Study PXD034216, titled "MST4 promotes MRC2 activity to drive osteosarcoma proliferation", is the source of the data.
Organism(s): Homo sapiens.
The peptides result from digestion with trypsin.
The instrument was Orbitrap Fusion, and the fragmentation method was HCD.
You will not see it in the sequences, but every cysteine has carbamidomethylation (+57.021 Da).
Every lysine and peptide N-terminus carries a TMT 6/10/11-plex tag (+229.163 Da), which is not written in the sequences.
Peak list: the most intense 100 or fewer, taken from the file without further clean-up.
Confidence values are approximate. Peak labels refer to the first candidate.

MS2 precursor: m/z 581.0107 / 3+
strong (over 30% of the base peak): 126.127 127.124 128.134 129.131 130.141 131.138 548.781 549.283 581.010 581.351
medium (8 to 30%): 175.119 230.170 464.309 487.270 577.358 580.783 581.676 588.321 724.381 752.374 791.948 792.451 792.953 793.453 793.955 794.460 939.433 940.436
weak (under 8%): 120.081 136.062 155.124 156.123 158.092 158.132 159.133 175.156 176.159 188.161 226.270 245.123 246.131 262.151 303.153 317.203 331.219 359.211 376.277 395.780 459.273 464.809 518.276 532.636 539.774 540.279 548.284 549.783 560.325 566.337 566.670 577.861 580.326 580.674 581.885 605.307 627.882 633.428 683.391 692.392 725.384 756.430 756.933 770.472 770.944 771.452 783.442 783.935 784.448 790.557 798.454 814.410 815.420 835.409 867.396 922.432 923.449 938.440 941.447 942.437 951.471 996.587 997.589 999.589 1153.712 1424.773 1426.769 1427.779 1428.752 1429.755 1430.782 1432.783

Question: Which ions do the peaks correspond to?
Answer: 376.28 y1 +K; 790.56 y3 +GK; 395.78 y3²⁺; 464.31 y4²⁺ +H; 1153.71 y6 +PE; 577.36 y6²⁺; 627.88 y7²⁺ +T; 359.21 b1 +E; 487.27 b2 +Q; 588.32 b3 +T; 814.41 b5 +PE; 951.47 b6 +H; 683.39 b8²⁺ +GK; 331.22 a1; 459.27 a2; 560.33 a3; 581.01 p³⁺; 230.17 cleaved tag; 126.13 tag reporter; 127.12 tag reporter; 128.13 tag reporter; 129.13 tag reporter; 130.14 tag reporter; 131.14 tag reporter; 464.81 y4²⁺ 13C; 577.86 y6²⁺ 13C; 815.42 b5 13C

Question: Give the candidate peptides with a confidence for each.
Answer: EQTPEHGKK
How sure: 0.99
Competing matches: nothing close

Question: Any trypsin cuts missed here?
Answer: Missed cleavage count: 1; located after K8.

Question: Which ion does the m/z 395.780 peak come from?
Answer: The peak at m/z 395.780 is the ion y3²⁺, which here means the last 3 residues (GKK), charge 2+.

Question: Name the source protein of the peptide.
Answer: Ribosomal L1 domain-containing protein 1 (RSL1D1, O76021), residues 338 to 346.